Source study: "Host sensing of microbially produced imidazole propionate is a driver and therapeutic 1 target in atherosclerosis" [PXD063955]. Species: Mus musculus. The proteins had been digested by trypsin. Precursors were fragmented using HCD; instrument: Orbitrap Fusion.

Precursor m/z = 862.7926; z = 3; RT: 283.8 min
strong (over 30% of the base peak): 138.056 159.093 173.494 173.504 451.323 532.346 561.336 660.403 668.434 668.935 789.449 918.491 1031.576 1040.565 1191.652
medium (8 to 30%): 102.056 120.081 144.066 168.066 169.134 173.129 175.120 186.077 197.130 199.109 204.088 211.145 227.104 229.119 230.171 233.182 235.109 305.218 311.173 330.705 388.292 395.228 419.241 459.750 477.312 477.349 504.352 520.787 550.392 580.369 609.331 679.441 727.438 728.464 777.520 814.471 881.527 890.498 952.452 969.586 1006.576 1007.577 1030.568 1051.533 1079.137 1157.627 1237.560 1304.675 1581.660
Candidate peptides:
- [TMTpro]-GAQVEEIWSLEPESFEK[TMTpro] (0.99)
Share of listed intensity explained: 41%; Protein match: Ubiquitin carboxyl-terminal hydrolase isozyme L5 (Uchl5, Q9WUP7); Protein's organism: Mus musculus; Order not shown by the fragments: G1-Q3, W8-E11, P12-E13
Interpreted peaks:
ion	m/z
y1	451.323
y2	580.369
y3	727.438
y4	814.471
y6	1040.565
y6(2+)	520.787
b3	561.336
b4	660.403
b5	789.449
b6	918.491
b7	1031.576
a6	890.498
E immonium	102.056
F immonium	120.081
W immonium	159.093
tag ion	305.218